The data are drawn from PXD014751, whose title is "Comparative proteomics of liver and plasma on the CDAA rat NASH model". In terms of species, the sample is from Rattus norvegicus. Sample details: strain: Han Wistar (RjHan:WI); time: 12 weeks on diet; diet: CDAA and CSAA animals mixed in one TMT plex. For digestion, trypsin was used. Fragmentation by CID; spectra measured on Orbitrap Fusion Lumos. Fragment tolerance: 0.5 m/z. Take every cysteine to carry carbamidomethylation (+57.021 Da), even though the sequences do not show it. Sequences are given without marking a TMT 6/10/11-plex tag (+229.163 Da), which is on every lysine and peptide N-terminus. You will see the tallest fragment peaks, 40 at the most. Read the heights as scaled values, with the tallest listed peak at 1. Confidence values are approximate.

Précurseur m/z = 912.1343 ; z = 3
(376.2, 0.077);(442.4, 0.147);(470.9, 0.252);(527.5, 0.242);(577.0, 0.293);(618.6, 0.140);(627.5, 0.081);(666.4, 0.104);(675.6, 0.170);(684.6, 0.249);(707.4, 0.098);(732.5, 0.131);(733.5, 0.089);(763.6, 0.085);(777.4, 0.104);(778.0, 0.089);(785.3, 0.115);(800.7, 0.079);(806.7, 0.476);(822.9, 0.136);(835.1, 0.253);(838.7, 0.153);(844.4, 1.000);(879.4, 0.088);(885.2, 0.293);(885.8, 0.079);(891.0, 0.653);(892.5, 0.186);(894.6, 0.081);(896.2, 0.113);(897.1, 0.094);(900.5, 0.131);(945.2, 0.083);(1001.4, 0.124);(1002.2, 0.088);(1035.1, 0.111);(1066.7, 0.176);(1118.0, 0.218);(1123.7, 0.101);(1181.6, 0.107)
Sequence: YPIEHGIITNWDDM[Oxidation]EKIW (fairly high)
PTMs: oxidation on M14
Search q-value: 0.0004
Stretches of unproven order: Y1-E4, H5-I8, N10-W11, M14-E15
What each peak is: 844.4 [b17(3+)]; 806.7 [b16(3+)]; 577.0 [b8(2+)]; 835.1 [b12(2+)]; 684.6 [b10(2+) or y8(2+)]; 892.5 [b13(2+)]; 1066.7 [y6 or y15(2+)]; 675.6 [y3]; 618.6 [b9-H2O(2+)]; 732.5 [b4]; 896.2 [y12-H2O(2+)]; 1181.6 [y7]; 777.4 [b11(2+)]; 627.5 [b9(2+)]; 800.7 [b16-H2O(3+)]